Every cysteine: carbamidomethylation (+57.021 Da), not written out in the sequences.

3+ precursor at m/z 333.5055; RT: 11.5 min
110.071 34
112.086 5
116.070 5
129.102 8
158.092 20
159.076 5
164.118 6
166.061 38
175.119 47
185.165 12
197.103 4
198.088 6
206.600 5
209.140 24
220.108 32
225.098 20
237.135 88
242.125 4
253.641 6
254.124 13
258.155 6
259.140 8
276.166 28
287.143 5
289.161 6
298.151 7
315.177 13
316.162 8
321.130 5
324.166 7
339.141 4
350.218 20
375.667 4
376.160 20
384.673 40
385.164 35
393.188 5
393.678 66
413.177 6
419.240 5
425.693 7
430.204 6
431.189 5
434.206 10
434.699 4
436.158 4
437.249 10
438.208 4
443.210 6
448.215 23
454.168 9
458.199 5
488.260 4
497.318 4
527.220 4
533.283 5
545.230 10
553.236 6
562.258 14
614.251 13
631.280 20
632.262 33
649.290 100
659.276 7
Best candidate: LVHSNDGTR [0.99]
Calculated monoisotopic mass: 997.4941 Da
Bond coverage: 7 of 8
Organism: Homo sapiens
Measured neutral mass: 997.495 Da
Stretches of unproven order: D6-G7
Fragment annotation: y1 at 175.119 | y2 at 276.166 | y4 at 448.215 | y5 at 562.258 | y6 at 649.290 | y7++ at 393.678 | y8++ at 443.210 | b3 at 350.218 | b4 at 437.249 | y1-NH3 at 158.092 | y2-H2O at 258.155 | y2-NH3 at 259.140 | y3-H2O at 315.177 | y3-NH3 at 316.162 | y4-H2O at 430.204 | y4-NH3 at 431.189 | y5-NH3 at 545.230 | y6-H2O at 631.280 | y6-NH3 at 632.262 | y7-H2O++ at 384.673 | y7-NH3++ at 385.164 | y8-H2O++ at 434.206 | y8-NH3++ at 434.699 | b4-H2O at 419.240 | b5-H2O at 533.283 | a2 at 185.165 | int. GT at 159.076 | int. HS-CO at 197.103 | int. VH-CO at 209.140 | int. HS at 225.098 | int. VH at 237.135 | int. HSN-H2O at 321.130 | int. VHS at 324.166 | int. HSN at 339.141 | int. VHSN at 438.208 | int. HSND at 454.168 | imm. H at 110.071 | imm. R-NH3 at 112.086

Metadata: Sampled organism(s): Homo sapiens. Experimental condition: clinical group: histologically normal; time: adult; material: gallbladder; extract: basic reversed-phase peptide fractionation; method: basic reversed-phase fractionation, LTQ Orbitrap Elite; fraction: 06. Protein digestion was performed with trypsin. For these spectra the fragmentation method was HCD.